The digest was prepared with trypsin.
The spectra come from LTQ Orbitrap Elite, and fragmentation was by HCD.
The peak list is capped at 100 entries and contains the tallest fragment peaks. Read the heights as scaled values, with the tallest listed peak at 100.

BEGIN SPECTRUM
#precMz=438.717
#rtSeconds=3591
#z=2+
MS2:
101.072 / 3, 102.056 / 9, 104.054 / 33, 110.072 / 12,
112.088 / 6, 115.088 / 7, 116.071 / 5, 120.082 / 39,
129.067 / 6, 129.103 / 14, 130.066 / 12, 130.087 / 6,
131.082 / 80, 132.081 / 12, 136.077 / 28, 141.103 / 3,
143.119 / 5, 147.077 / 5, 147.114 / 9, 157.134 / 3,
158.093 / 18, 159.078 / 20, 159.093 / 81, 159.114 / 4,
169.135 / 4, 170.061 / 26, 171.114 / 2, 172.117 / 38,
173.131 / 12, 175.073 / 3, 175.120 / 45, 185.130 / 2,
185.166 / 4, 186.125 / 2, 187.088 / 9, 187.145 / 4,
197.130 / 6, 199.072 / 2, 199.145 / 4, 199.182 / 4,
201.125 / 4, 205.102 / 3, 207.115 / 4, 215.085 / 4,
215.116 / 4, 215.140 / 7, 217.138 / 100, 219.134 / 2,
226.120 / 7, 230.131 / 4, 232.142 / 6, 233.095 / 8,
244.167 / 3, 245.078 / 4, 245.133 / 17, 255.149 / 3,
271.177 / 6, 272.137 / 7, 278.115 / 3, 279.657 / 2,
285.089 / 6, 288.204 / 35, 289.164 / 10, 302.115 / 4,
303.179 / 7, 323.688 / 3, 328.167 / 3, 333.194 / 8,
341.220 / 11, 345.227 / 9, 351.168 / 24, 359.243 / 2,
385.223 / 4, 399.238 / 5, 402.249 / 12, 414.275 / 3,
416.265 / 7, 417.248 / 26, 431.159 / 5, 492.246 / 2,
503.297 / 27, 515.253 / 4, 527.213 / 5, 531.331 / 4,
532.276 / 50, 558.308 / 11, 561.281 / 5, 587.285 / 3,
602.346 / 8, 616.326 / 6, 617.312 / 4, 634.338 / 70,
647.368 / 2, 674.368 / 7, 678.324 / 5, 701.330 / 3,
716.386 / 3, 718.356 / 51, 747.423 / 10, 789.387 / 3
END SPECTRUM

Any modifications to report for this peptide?
The answer is no.

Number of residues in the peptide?
It contains 7 residues.

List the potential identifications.
SAWDEIR - secure

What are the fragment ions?
  102.056 Imm-E
  112.088 Imm-R-NH3
  131.082 a_2
  158.093 y_1-NH3
  159.078 b_2
  159.093 Imm-W
  175.120 y_1
  271.177 y_2-NH3
  288.204 y_2
  351.168 y_5-NH3 2+
  399.238 y_3-H2O
  417.248 y_3
  431.159 internal WDE
  515.253 y_4-NH3
  532.276 y_4
  701.330 y_5-NH3
  718.356 y_5
  789.387 y_6